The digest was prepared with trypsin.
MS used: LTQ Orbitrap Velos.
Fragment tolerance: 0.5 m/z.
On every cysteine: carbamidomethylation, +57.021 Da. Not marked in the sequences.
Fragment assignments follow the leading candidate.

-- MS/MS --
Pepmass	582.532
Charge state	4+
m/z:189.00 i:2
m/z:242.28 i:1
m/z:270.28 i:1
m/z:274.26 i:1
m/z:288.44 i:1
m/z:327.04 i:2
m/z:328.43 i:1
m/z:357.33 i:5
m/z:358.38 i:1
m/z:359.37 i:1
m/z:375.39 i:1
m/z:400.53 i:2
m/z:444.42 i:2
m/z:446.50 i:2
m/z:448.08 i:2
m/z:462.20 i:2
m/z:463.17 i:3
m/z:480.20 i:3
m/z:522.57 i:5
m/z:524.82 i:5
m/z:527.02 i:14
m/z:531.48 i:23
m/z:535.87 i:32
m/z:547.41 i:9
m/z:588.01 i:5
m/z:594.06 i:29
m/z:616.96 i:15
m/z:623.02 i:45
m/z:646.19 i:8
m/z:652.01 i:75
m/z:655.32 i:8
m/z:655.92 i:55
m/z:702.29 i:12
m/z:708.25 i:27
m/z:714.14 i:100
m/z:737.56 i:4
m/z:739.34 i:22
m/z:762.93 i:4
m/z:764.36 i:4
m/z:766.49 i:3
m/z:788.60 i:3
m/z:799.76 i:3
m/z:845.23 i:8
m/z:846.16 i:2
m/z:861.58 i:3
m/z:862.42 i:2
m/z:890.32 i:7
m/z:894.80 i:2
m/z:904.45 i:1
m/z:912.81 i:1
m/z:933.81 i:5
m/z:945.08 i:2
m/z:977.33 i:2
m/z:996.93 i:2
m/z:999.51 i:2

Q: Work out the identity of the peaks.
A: 999.51 [y8], 535.87 [y9²⁺ +A], 861.58 [y15²⁺], 594.06 [y16³⁺ +G], 623.02 [y17³⁺ +S], 652.01 [y18³⁺ +S], 714.14 [y19³⁺ +W], 462.20 [b4], 708.25 [b14²⁺], 655.92 [b13-H2O²⁺]

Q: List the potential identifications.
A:
1. STWSSGPTSHTQASLSHELWK [firm]

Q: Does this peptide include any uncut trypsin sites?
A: None present.

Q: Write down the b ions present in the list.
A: b4 and b14.

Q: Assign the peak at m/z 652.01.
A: m/z 652.01 is assigned as y18³⁺, that is, the last 18 residues (SSGPTSHTQASLSHELWK), charge 3+.